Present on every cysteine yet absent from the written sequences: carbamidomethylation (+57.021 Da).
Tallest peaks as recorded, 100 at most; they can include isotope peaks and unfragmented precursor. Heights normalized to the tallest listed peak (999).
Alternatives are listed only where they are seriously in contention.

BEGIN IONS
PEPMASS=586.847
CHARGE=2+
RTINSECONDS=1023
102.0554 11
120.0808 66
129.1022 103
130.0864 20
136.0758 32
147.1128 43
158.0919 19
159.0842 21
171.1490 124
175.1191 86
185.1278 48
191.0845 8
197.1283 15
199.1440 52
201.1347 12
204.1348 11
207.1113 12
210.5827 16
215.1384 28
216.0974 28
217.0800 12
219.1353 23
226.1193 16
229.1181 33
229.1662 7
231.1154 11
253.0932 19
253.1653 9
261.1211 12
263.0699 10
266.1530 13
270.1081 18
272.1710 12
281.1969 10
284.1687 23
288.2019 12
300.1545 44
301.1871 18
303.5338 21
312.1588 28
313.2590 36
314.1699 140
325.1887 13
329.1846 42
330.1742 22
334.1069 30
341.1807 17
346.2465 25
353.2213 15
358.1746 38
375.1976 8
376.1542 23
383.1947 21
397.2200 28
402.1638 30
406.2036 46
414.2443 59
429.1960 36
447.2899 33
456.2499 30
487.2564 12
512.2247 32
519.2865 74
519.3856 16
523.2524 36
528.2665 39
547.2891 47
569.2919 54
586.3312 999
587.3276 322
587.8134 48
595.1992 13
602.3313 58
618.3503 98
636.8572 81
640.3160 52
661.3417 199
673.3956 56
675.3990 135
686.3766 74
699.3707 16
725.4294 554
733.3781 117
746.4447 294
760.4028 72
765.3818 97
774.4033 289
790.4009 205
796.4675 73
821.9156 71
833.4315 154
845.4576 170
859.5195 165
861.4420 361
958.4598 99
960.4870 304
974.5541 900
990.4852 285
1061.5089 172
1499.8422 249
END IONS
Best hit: VVDLAEVTAKK
Match probability: 0.99
Modified residues: none
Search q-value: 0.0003
Protein: Glyceraldehyde-3-phosphate dehydrogenase A, chloroplastic (GAPA, P50362)
Location: 361-371
Observed mass: 1171.679 Da
Order not shown by the fragments: E6-V7, A9-K10
Peak annotations:
* 147.1128 = y1
* 346.2465 = y3
* 447.2899 = y4
* 675.3990 = y6
* 746.4447 = y7
* 859.5195 = y8
* 974.5541 = y9
* 199.1440 = b2
* 314.1699 = b3
* 129.1022 = y1-H2O
* 130.0864 = y1-NH3
* 171.1490 = a2
* 300.1545 = int(DLA)
* 301.1871 = int(TAK)
* 429.1960 = int(DLAE)
* 102.0554 = imm(E)

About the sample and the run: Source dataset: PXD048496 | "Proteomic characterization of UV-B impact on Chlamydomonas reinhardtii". Species sampled: Chlamydomonas reinhardtii. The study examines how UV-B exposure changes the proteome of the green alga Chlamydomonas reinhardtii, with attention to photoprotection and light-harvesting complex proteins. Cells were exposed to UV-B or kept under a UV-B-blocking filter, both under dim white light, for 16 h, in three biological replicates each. Conditions of this sample: material: cells, membrane-enriched pellet; treatment: control (UV-B blocked); time: 16 h; medium: High Salt Medium. The enzyme used for digestion was trypsin. Acquired on Q Exactive HF.